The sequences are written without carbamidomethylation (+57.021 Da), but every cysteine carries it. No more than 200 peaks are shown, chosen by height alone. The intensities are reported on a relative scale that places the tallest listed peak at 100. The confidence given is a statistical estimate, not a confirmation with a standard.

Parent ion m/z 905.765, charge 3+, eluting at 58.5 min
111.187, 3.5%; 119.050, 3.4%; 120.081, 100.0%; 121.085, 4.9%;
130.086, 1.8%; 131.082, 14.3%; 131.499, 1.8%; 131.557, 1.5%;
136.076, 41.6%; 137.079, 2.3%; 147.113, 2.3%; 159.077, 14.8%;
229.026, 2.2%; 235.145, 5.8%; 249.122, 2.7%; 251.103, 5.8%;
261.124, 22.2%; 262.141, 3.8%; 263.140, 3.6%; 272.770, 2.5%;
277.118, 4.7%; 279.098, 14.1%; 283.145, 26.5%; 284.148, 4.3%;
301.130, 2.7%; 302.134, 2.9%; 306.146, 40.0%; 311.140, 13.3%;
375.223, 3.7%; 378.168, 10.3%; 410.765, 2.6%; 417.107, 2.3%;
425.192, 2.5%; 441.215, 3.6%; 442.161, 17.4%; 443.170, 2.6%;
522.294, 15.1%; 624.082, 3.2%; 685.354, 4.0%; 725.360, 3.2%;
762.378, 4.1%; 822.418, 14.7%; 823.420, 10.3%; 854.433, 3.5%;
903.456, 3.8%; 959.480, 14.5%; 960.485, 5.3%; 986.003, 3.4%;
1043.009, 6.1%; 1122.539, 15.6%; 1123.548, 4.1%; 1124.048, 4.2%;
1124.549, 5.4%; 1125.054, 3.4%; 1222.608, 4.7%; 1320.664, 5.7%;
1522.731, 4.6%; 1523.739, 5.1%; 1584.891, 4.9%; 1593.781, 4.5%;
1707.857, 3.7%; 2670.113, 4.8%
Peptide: SAFYYDYVLASDVVYHHYFLDK
Assignment confidence: 0.99
Molecular formula: C132H175N27O36
Backbone bonds with an ion: 14 of 21
Protein's organism: Homo sapiens
Measured neutral mass: 2714.273 Da
Order taken from the database: S1-A2, Y4-Y7, V8-L9, S11-D12
Ion assignments: imm F = 120.08, imm F M+1 = 121.09, y1-NH3 = 130.09, a2 = 131.08, imm Y = 136.08, imm Y M+1 = 137.08, y1 = 147.11, b2 = 159.08, internal YV-CO = 235.15, internal YD-CO = 251.10, y2 = 262.14, internal YV = 263.14, internal YD = 279.10, internal FY-CO = 283.15, internal FY-CO M+1 = 284.15, internal YH = 301.13, internal SDV = 302.13, b3 = 306.15, internal FY = 311.14, y3 = 375.22, internal DYV = 378.17, internal YYD = 442.16, y4 = 522.29, y5 = 685.35, y6 = 822.42, y6 M+1 = 823.42, y15(2+) = 903.46, y7 = 959.48, y7 M+1 = 960.49, y8 = 1122.54, y8 M+1 = 1123.55, y8 M+2 = 1124.55, y10 = 1320.66, y12 = 1522.73, y12 M+1 = 1523.74, y13 = 1593.78

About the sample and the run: The sample analysed here came from Homo sapiens. The protease here was trypsin. Tandem mass spectra were obtained by HCD.